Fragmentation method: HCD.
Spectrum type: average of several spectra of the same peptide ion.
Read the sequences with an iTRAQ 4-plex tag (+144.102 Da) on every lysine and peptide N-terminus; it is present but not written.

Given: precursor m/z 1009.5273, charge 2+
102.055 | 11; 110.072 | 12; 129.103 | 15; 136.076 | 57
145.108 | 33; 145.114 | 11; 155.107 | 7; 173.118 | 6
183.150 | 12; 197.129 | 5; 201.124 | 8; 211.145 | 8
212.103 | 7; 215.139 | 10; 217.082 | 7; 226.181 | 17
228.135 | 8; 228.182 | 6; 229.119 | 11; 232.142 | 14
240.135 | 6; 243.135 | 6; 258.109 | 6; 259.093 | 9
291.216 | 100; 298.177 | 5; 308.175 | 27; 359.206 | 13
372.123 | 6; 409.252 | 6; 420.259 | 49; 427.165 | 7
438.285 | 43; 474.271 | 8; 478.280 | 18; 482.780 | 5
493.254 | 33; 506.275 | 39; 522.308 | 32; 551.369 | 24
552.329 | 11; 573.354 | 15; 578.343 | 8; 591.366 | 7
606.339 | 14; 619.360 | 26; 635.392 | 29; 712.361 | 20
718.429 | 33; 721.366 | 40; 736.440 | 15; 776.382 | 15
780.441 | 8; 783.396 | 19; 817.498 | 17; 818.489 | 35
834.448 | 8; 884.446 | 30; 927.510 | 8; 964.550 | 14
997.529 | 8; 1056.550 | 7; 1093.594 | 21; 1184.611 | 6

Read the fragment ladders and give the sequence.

For the precursor at m/z 1009.5273 in charge state 2+, the neutral mass is 2017.040 Da.

y series from the C-terminal end, starting value H2O + H+ (19.018):
y1 291.216: +272.198 = K(+144.10)
y2 438.285: +147.069 = F
y3 551.369: +113.084 = L/I
y5 780.441: +229.072 = maybe D + N; order not shown
y6 927.510: +147.069 = F
y7 1056.550: +129.040 = E
y8 1184.611: +128.061 = Q
From the final y ion to the full peptide (MH+): 833.44 = an open gap

The b ladder begins at 1.007 (a proton) and is read from the N-terminus:
b1 232.142: +231.135 = S with the terminal +144.10
b3 493.254: +261.112 = maybe F + N; order not shown
b4 606.339: +113.085 = L/I
b5 721.366: +115.027 = D
b6 834.448: +113.082 = L/I

Partial sequence: S[gap 261.112]LDLQEF[gap 229.072]LFK. L stands for leucine or isoleucine, which have the same mass.

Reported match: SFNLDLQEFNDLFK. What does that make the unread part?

FN accounts for the 261.112 gap (calc. 261.111).
ND accounts for the 229.072 gap (calc. 229.070).
The peptide's calculated mass is 2017.040 Da.

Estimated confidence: 99%
Explained peaks:
Imm-E: 102.055
intact tag: 145.108
b1: 232.142
y1: 291.216
y2: 438.285
b3: 493.254
y3: 551.369
a4: 578.343
b4: 606.339
b5: 721.366
y5: 780.441
b6: 834.448
y6: 927.510
y7: 1056.550
y8: 1184.611